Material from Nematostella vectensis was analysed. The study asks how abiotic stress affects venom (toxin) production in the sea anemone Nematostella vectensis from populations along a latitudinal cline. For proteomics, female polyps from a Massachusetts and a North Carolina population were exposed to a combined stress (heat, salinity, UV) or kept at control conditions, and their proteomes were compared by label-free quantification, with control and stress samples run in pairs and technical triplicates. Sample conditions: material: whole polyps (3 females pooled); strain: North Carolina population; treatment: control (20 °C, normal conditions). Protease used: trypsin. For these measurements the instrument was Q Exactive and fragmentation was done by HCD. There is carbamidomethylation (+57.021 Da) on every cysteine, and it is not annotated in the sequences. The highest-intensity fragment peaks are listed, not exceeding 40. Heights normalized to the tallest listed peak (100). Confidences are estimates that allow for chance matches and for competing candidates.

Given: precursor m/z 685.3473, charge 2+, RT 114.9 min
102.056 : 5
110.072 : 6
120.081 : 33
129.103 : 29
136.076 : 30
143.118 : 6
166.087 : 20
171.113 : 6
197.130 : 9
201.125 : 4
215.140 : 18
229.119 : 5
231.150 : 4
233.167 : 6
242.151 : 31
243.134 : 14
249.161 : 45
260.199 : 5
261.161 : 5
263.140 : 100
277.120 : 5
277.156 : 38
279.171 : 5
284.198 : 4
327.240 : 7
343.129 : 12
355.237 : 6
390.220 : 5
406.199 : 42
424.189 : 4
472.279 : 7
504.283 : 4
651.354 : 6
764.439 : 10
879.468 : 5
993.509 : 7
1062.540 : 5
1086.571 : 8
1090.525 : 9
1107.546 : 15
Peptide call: KVFEFIDNNPF (0.99)
Modifications: none
Error: +6.3 ppm
Share of listed intensity explained: 37%
Bond coverage: 7 of 10
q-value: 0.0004
Source protein: Uncharacterized protein (NEMVEDRAFT_v1g237598, A7SYK6)
Species: Nematostella vectensis
Residues the ladder does not order: K1-E4
Peak annotations: 102.056 (Imm-E); 120.081 (Imm-F); 166.087 (y1); 263.140 (y2); 424.189 (int FEF); 504.283 (b4); 651.354 (b5); 764.439 (b6); 879.468 (b7); 993.509 (b8); 1090.525 (b9-NH3); 1107.546 (b9)